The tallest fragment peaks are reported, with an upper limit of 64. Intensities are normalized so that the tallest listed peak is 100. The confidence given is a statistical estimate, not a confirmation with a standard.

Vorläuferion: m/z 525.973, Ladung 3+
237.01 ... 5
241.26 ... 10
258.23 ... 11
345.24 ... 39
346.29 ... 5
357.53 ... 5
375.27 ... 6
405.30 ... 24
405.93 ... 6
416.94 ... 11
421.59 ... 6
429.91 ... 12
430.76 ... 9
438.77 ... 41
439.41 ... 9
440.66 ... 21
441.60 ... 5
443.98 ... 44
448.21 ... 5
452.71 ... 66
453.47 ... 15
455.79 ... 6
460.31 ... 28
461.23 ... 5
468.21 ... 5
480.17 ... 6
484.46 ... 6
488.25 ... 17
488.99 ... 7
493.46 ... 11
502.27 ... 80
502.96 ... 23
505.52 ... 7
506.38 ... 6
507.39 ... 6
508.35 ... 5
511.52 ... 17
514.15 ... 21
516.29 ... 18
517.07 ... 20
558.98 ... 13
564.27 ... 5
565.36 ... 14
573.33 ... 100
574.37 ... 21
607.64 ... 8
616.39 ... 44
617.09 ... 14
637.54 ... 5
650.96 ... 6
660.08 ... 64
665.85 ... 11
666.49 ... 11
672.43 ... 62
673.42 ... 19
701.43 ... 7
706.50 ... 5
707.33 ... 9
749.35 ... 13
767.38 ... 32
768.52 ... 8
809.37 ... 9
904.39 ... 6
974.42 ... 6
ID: TRPPITTHVLDVAR
Reliability: almost certain
Runners-up: none found
Mods: none; Molecular formula: C69H118N22O20; Calculated mass: 1574.8893 Da; Matched intensity: 60%; Backbone bonds with an ion: 10 of 13; Residues whose order the peaks leave open: T1-R2, P3-I5
Ion assignments:
y5: 573.33
b9++: 502.27
b8++: 452.71
y12++: 660.08
y6: 672.43
b11++: 616.39
y3: 345.24
b7: 767.38
y4: 460.31
y7++: 405.30
y5 M+1: 574.37
y6 M+1: 673.42
b5: 565.36
b10++: 558.98
b9-H2O++: 493.46
b12++: 665.85
b2: 258.23
y7: 809.37
b7 M+1: 768.52
b13++: 701.43
b8: 904.39
y12-H2O++: 650.96
y8++: 455.79
y4 M+1: 461.23

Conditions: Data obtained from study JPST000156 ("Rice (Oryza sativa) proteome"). This sample is of Oryza sativa origin. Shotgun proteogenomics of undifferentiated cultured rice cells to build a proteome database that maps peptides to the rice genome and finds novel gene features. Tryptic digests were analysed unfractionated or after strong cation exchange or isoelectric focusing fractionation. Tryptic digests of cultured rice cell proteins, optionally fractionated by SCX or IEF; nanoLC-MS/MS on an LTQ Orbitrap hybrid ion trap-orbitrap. Sample details: material: undifferentiated cultured cells; extract: tryptic digest; fraction: IEF fraction 5. Digest: trypsin. MS/MS acquired on LTQ Orbitrap. Low-resolution MS/MS; allow 0.5 m/z on fragment masses.